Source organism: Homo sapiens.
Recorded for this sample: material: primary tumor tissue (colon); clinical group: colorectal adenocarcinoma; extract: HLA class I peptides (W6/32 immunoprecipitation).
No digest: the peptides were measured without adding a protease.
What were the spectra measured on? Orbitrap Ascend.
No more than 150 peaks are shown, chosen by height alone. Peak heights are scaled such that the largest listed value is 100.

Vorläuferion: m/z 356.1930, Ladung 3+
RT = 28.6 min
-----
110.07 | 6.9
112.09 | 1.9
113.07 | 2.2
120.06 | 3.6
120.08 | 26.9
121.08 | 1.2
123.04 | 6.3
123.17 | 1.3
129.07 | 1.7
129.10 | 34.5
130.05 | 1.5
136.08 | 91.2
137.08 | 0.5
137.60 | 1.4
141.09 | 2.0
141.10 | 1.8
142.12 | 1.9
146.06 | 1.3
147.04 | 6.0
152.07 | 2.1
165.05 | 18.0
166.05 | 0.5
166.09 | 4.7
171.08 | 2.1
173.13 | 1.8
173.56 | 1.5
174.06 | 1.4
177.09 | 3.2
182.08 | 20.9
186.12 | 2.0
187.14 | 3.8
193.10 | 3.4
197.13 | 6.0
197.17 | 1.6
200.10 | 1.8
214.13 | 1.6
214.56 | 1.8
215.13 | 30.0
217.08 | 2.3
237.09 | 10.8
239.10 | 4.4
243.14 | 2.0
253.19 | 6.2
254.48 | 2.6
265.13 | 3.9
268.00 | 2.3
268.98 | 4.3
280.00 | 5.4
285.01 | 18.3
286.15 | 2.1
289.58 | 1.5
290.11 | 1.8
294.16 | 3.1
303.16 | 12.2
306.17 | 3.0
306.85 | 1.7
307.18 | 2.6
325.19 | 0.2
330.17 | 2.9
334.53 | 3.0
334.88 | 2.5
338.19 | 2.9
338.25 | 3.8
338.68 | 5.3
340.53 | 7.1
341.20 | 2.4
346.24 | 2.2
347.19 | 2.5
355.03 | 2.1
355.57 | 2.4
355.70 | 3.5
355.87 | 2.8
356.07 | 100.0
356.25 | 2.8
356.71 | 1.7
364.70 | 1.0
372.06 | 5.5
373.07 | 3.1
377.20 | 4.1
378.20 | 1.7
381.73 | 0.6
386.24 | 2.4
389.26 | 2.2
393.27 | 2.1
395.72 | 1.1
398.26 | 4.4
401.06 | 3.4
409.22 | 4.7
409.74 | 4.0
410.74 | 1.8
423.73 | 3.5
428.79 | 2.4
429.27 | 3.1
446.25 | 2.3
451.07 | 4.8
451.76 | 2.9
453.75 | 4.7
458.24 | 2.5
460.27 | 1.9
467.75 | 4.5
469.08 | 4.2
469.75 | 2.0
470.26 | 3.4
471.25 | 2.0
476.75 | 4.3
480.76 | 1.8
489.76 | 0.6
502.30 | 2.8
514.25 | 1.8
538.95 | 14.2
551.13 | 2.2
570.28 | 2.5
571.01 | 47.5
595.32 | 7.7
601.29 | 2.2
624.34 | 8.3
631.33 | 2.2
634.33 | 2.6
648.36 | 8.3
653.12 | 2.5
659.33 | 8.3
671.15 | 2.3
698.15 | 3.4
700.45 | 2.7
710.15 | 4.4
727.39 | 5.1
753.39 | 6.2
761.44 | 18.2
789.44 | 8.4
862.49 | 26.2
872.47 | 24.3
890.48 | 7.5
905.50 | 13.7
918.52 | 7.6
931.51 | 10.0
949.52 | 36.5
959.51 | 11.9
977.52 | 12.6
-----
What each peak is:
177.09 → y(2)
286.15 → b(2)
303.16 → b(4)++
338.68 → b(5)++
789.44 → b(6)
890.48 → b(7)
977.52 → b(8)
294.16 → b(4)-H2O++
659.33 → b(5)-NH3
330.17 → b(5)-NH3++
872.47 → b(7)-H2O
959.51 → b(8)-H2O
761.44 → a(6)
862.49 → a(7)
949.52 → a(8)
112.09 → R-NH3 immonium
136.08 → Y immonium
137.08 → Y immonium isotope
Peptide matches: {"ERYRAITSA": "98%"}
Mods: none
Molecular formula: C45H75N15O15
Mass error: +0.4 ppm
Order not shown by the fragments: E1-R2, Y3-R4